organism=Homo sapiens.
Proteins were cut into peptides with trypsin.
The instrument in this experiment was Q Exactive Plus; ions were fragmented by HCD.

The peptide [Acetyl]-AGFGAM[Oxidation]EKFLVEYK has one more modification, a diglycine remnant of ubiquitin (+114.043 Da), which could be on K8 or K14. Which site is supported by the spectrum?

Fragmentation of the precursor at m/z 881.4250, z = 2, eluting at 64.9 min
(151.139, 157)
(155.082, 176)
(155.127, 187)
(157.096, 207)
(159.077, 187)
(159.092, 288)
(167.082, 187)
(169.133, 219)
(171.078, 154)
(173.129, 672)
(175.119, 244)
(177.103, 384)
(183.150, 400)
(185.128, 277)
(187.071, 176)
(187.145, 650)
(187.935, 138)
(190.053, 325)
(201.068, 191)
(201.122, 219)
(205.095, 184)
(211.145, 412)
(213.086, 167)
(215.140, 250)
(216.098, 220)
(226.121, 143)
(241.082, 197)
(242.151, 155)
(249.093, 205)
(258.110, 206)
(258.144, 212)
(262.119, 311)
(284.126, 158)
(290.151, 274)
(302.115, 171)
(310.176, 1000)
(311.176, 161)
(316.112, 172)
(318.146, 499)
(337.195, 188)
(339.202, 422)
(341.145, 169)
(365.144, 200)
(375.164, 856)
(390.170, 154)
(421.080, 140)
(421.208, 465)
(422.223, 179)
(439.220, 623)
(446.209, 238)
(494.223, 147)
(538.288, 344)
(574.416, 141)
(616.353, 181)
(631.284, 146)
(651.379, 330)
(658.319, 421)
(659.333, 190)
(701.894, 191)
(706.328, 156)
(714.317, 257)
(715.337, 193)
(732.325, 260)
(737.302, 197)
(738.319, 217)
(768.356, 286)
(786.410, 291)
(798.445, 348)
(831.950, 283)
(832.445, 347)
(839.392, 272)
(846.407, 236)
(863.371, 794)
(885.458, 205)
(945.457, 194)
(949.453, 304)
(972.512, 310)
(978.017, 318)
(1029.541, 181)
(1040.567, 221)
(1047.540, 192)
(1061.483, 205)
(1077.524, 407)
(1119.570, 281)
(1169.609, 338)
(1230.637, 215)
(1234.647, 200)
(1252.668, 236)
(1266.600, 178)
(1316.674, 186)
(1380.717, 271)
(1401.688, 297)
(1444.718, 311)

Checked against y(2) at 310.176, y(3) at 439.220 and y(6) at 798.445: K8 fits, no fit for K14. Assigned site K8: [Acetyl]-AGFGAM[Oxidation]EK[GG]FLVEYK.

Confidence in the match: 90%
Fragment annotation:
310.176: y(2)
375.164: b(4)
439.220: y(3)
318.146: b(3)
421.208: y(3)-H2O
798.445: y(6)
538.288: y(4)
1169.609: y(8)
651.379: y(5)
1444.718: y(11)
262.119: internal GFG
290.151: a(3)
1380.717: y(11)-CH4SO
446.209: b(5)
1252.668: y(9)-CH4SO
1040.567: y(7)
1316.674: y(9)
171.078: b(2)